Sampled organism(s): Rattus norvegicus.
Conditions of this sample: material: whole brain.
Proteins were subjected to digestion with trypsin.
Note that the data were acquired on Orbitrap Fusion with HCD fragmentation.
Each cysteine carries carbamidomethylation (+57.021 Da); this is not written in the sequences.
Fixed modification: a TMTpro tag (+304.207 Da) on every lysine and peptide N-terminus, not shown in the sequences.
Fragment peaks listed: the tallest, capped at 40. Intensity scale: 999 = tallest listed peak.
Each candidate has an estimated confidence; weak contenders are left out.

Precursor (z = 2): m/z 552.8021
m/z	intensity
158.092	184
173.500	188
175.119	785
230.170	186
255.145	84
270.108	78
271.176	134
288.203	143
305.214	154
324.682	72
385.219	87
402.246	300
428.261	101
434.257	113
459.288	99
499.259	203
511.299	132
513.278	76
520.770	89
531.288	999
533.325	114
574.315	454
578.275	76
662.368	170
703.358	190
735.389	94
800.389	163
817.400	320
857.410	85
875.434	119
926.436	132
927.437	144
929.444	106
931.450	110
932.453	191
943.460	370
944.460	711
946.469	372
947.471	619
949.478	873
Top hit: PGDENLR - moderate, 75%
Peak identities: 158.092 (y1-NH3) | 175.119 (y1) | 271.176 (y2-NH3) | 288.203 (y2) | 305.214 (tag ion) | 385.219 (y3-NH3) | 402.246 (y3) | 459.288 (b2) | 513.278 (y4-H2O) | 531.288 (y4) | 574.315 (b3) | 703.358 (b4) | 817.400 (b5)